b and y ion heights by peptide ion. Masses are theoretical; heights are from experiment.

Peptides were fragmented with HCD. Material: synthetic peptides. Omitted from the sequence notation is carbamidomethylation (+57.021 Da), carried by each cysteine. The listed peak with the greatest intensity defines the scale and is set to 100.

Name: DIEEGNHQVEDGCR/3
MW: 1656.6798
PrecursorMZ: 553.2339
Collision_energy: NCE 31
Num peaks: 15
175.1190 11 y1
229.1183 34 b2
335.1496 2 y2
358.1609 6 b3
392.1711 21 y3
487.2035 3 b4
500.7169 13 y8^2
507.1980 11 y4
586.2491 24 y10^2
636.2406 16 y5
650.7704 26 y11^2
715.2917 100 y12^2
735.3090 19 y6
863.3676 10 y7
923.3854 4 b8

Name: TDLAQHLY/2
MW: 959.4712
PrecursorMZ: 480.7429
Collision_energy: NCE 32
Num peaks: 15
182.0812 53 y1
217.0819 94 b2
295.1652 13 y2
316.1635 3 y5^2
330.1660 15 b3
333.6639 9 b6^2
372.7056 3 y6^2
390.2060 4 b7^2
401.2031 3 b4
432.2242 85 y3
560.2827 20 y4
631.3198 100 y5
666.3206 21 b6
744.4039 26 y6
859.4308 42 y7

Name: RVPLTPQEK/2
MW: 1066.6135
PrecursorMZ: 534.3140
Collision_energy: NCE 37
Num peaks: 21
147.1128 26 y1
233.6604 1 b4^2
256.1768 17 b2
276.1554 21 y2
284.1843 3 b5^2
332.7107 2 b6^2
353.2296 1 b3
396.7400 1 b7^2
404.2140 4 y3
406.7292 1 y7^2
461.2613 1 b8^2
466.3136 25 b4
501.2667 40 y4
567.3613 100 b5
602.3144 5 y5
664.4141 3 b6
715.3985 1 y6
792.4727 32 b7
812.4512 8 y7
911.5197 1 y8
921.5153 17 b8

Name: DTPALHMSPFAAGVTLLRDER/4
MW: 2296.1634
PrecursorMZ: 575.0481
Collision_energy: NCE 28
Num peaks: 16
175.1190 6 y1
217.0819 19 b2
304.1616 23 y2
482.2684 19 y13^3
529.8013 25 y9^2
565.3198 29 y10^2
600.6456 9 y16^3
600.8384 32 y11^2
638.3403 6 y17^3
662.0193 8 y18^3
674.3726 20 y12^2
694.3702 100 y19^3
722.8990 29 y13^2
766.4150 19 y14^2
831.9352 15 y15^2
900.4647 8 y16^2

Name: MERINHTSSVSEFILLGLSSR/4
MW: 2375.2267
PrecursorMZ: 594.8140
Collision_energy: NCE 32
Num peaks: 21
175.1190 8 y1
261.1306 1 b6^3
262.1510 3 y2
349.1830 11 y3
462.2671 14 y4
485.2322 2 b8^2
506.9050 2 b13^3
519.2885 100 y5
528.7482 4 b9^2
530.2755 2 b4
578.2824 8 b10^2
621.7984 6 b11^2
632.3726 46 y6
686.3197 71 b12^2
745.4567 26 y7
759.8539 95 b13^2
781.3774 3 b6
816.3959 32 b14^2
872.9380 9 b15^2
1155.5575 4 b10
1518.7006 2 b13

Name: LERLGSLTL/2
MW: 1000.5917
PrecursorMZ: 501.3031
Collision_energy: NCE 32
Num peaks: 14
132.1019 41 y1
233.1496 60 y2
243.1339 4 b2
328.6899 2 b6^2
385.2320 1 b7^2
399.2350 9 b3
435.7558 14 b8^2
512.3191 3 b4
569.3406 8 b5
656.3726 50 b6
759.4723 9 y7
769.4567 100 b7
870.5043 45 b8
888.5149 9 y8

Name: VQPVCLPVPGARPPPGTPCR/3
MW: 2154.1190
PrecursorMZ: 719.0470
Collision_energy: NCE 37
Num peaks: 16
175.1190 9 y1
228.1343 17 b2
325.1870 1 b3
432.2024 4 y3
441.2185 1 y8^2
631.8248 22 y12^2
681.3589 4 y13^2
687.3243 2 y6
729.8854 100 y14^2
784.3770 2 y7
786.4274 21 y15^2
866.4427 55 y16^2
881.4298 23 y8
915.9769 14 y17^2
964.5033 91 y18^2
1047.5656 4 b10

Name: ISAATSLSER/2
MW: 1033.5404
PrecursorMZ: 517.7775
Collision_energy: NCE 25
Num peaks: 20
175.1190 4 y1
201.1234 50 b2
272.1605 18 b3
304.1616 3 y2
343.1976 15 b4
346.6823 4 y6^2
382.2009 2 y7^2
391.1936 15 y3
417.7194 4 y8^2
444.2453 4 b5
461.2354 7 y9^2
504.2776 14 y4
531.2773 2 b6
591.3097 40 y5
644.3614 1 b7
692.3574 77 y6
731.3934 1 b8
763.3945 50 y7
834.4316 100 y8
921.4636 78 y9

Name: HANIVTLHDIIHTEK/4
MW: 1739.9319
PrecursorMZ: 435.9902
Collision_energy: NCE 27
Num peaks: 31
147.1128 9 y1
209.1033 9 b2
257.6346 2 y4^2
268.1530 1 b5^2
276.1554 1 y2
318.6768 4 b6^2
323.1462 19 b3
331.5102 8 y8^3
369.2049 1 y9^3
377.2031 9 y3
402.8874 2 y10^3
428.2322 3 y7^2
435.9102 5 y11^3
436.2303 100 b4
496.7616 44 y8^2
501.2618 11 b9^2
514.2620 8 y4
532.2827 1 b14^3
535.2983 6 y14^3
535.2987 6 b5
553.3036 13 y9^2
557.8038 6 b10^2
603.8275 32 y10^2
614.3458 1 b11^2
627.3461 4 y5
636.3464 6 b6
653.3617 5 y11^2
740.4301 4 y6
749.4304 1 b7
855.4570 10 y7
992.5160 5 y8

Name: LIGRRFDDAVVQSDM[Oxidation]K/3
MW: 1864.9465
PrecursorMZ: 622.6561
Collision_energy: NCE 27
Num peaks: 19
147.1128 15 y1
294.1482 46 y2
298.7032 2 b5^2
409.1751 3 y3
429.7509 31 b7^2
440.2980 1 b4
487.2643 47 b8^2
496.2072 5 y4
572.3171 18 b10^2
621.8513 23 b11^2
624.2657 3 y5
685.8806 17 b12^2
723.3342 3 y6
729.3966 5 b13^2
786.9101 100 b14^2
822.4026 1 y7
860.4278 10 b15^2
893.4397 6 y8
1008.4666 3 y9

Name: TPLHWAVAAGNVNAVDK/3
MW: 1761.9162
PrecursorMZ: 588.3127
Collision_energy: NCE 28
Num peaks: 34
147.1128 30 y1
199.1077 4 b2
262.1397 24 y2
318.1686 5 b5^2
323.1819 3 y6^2
353.6872 31 b6^2
361.2082 14 y3
380.2034 7 y7^2
403.2214 34 b7^2
408.7141 5 y8^2
432.2453 19 y4
438.7400 34 b8^2
444.2327 12 y9^2
449.2507 9 b4
474.2585 14 b9^2
479.7513 6 y10^2
502.7693 6 b10^2
546.2882 70 y5
559.7907 18 b11^2
609.3250 10 b12^2
635.3300 14 b5
645.3566 37 y6
701.8649 4 b14^2
706.3671 60 b6
751.3992 7 b15^2
759.3995 33 y7
805.4355 47 b7
816.4210 100 y8
876.4727 49 b8
887.4581 54 y9
947.5098 14 b9
958.4952 35 y10
1004.5312 11 b10
1118.5741 9 b11

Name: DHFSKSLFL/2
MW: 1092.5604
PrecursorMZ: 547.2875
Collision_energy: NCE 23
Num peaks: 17
132.1019 10 y1
253.0931 100 b2
279.1703 38 y2
392.2544 1 y3
400.1616 28 b3
408.2060 6 b7^2
479.2864 1 y4
481.7402 73 b8^2
487.1936 6 b4
489.7740 37 y8^2
607.3813 4 y5
615.2885 6 b5
694.4134 30 y6
702.3206 5 b6
815.4046 17 b7
841.4818 64 y7
962.4730 10 b8